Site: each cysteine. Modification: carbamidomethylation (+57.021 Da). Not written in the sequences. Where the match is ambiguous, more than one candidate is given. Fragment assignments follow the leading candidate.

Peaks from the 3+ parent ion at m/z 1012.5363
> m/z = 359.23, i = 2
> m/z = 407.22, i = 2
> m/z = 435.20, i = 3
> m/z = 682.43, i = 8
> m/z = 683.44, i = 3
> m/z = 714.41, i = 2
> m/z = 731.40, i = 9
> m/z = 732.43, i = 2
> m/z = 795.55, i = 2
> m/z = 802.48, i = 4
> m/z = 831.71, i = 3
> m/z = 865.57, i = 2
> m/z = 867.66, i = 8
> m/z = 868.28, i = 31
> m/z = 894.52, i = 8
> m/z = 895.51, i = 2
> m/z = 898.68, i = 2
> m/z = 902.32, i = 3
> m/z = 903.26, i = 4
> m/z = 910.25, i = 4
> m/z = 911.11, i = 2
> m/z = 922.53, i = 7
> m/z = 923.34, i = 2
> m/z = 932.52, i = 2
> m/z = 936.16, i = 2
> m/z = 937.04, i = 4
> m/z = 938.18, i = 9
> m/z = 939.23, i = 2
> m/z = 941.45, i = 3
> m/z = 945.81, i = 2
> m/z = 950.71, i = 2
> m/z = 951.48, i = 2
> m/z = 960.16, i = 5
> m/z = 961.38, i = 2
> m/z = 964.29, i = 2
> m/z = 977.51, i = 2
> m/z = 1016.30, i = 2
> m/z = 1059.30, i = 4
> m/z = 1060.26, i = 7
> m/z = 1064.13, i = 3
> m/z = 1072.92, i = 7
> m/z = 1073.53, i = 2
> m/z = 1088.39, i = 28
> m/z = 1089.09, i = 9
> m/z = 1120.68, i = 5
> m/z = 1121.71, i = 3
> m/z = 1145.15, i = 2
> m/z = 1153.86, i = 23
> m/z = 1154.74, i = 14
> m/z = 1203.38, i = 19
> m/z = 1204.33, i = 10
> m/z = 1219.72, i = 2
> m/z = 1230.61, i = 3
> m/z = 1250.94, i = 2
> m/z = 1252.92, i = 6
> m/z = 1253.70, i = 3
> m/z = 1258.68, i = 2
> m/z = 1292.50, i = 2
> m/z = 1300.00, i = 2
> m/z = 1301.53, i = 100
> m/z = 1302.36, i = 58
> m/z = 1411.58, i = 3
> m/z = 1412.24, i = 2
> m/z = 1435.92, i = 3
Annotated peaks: 682.43 [y6], 831.71 [y14^2+], 938.18 [y17^2+ +AAA], 1088.39 [y21^2+], 1153.86 [y22^2+ +M], 1203.38 [y23^2+ +V], 1252.92 [y24^2+ +V], 1301.53 [y25^2+ +P], 868.28 [y25^3+], 1411.58 [y27^2+ +GY], 435.20 [b4], 731.40 [b16^2+], 683.44 [y6 M+1]
Top hit: DVGYPVVMGSGVAAASTYLQHHIPLIPSR 99%
Chemical formula: C137H215N37O39S | Precursor mass error: +5.7 ppm | Intensity explained: 51% | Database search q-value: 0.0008 | Neutral mass: 3034.587 Da | Stretches of unproven order: D1-V2, G3-Y4, G9-V12, T17-I23, P24-R29

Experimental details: The sample was taken from Arabidopsis thaliana. Sample details: strain: Col-0; material: whole seedlings; genotype: overexpression of GFP-ΔMRF7 (lacking DUF593); treatment: GFP-Trap pull-down; time: 2 weeks; medium: half-strength MS agar; extract: GFP-Trap co-immunoprecipitate, in-gel trypsin digest. The enzyme used for digestion was trypsin. The peptide ions were fragmented by CID; the mass spectrometer was LTQ Orbitrap Velos. The fragment scans are low resolution (about ±0.5 m/z).